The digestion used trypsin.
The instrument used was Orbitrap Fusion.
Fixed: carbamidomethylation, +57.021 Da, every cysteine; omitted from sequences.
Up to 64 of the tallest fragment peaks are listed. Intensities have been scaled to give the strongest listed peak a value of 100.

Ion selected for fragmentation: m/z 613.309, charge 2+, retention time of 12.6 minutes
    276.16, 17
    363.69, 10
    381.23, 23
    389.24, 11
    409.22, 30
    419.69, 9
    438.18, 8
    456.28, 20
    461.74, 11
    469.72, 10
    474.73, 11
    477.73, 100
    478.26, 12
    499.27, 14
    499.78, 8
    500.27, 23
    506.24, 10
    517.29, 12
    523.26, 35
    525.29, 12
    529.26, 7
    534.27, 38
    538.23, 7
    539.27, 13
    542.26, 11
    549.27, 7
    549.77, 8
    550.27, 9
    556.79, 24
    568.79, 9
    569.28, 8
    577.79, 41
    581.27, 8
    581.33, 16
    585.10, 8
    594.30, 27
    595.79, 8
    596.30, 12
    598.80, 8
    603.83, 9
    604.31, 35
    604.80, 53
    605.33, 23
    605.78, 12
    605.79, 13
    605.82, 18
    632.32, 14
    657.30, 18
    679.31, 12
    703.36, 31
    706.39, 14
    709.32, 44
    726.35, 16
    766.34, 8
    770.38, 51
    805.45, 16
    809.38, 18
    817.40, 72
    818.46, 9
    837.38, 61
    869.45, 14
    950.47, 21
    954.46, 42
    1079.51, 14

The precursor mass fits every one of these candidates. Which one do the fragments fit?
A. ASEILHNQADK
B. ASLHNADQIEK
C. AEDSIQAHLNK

Option B. Per candidate, the matched b and y ions number 3 for A, 17 for B and 2 for C.

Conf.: firm, 99%
Peak identities: 276.16 -> y2 | 389.24 -> y3 | 409.22 -> b4 | 477.73 -> y8^2 | 500.27 -> y4-NH3 | 506.24 -> b5-NH3 | 517.29 -> y4 | 523.26 -> b5 | 534.27 -> y9^2 | 569.28 -> y10-NH3^2 | 577.79 -> y10^2 | 594.30 -> b6 | 604.31 -> p-H2O^2 | 604.80 -> p-NH3^2 | 632.32 -> y5 | 703.36 -> y6 | 709.32 -> b7 | 809.38 -> a8 | 817.40 -> y7 | 837.38 -> b8 | 950.47 -> b9 | 954.46 -> y8 | 1079.51 -> b10